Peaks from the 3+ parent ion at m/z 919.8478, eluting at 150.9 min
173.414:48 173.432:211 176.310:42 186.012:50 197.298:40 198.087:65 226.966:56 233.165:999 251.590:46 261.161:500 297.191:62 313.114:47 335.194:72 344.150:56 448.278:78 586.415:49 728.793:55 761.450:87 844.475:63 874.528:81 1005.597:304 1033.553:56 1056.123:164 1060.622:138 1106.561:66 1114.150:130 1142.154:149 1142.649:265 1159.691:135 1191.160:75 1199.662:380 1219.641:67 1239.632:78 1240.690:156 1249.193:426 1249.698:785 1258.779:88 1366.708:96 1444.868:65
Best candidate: FIVDGDTPLIENGKVVSVIAELLSTK
Probability: 90%
Mods: none | Calculated monoisotopic mass: 2756.5212 Da | Mass error: +0.1 ppm | Matched intensity: 77% | Bonds covered: 12 of 25 | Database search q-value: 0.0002 | Protein: Unconventional myosin-Id (Myo1d, Q5SYD0) | Position in protein: 282-307 | Taxon: Mus musculus | Precursor neutral mass: 2756.522 Da | Order not fixed by the main ion series: F1-I2, G5-D6, P8-K14, S17-V18, A20-L22, S24-K26
Assignments: 233.165 [a2], 261.161 [b2], 335.194 [y3], 448.278 [y4], 761.450 [y7], 874.528 [y8], 1005.597 [y19++], 1056.123 [y20++], 1060.622 [y10], 1142.154 [y22++], 1142.649 [y22++ isotope], 1159.691 [y11], 1191.160 [y23-NH3++], 1199.662 [y23++], 1240.690 [y24-NH3++], 1249.193 [y24++], 1249.698 [y24++ isotope], 1258.779 [y12]

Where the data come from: This sample is of Mus musculus origin. Sample conditions: material: placental extracellular vesicles; time: embryonic day 10.5; extract: size exclusion chromatography EVs, gel band. Digestion of the proteins employed trypsin. Instrument = Orbitrap Fusion.